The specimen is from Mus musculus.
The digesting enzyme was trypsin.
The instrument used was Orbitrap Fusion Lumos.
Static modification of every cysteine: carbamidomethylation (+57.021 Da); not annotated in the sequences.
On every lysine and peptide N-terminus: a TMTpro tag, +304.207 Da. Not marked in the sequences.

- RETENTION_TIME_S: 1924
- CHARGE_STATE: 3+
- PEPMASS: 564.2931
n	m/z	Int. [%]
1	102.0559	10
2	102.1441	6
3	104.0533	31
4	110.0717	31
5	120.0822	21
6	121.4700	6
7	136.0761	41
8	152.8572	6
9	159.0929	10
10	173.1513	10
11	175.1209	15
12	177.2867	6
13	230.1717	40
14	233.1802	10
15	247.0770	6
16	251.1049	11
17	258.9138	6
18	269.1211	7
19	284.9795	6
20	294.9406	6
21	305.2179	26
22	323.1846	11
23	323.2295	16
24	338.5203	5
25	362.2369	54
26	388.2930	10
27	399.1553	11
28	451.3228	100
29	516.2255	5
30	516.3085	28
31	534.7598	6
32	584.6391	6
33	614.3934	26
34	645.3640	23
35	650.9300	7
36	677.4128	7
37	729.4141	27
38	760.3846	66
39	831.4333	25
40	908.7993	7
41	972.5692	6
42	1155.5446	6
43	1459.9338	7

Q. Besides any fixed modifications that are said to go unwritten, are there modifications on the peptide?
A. No modification to report.

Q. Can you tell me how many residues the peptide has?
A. 10 residues in total.

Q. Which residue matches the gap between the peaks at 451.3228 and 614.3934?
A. Subtraction gives 163.0706, which matches the residue mass of tyrosine (Y) (163.0633).

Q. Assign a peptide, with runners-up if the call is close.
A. GPGEDAMDYK
Posterior probability: 0.99

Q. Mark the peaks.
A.
451.3228  y1
760.3846  b5
362.2369  b1
136.0761  imm(Y)
104.0533  imm(M)
516.3085  b3
729.4141  y3
614.3934  y2
305.2179  cleaved tag
831.4333  b6
645.3640  b4
399.1553  int. PGED
102.0559  imm(E)
247.0770  int. MD

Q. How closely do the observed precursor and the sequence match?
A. The mass error is +2.7 ppm, as the calculated m/z is 564.2916.

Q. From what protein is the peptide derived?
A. RAC-beta serine/threonine-protein kinase (Akt2, Q60823), residues 114 to 123.

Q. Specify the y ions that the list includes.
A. y1, y2 and y3.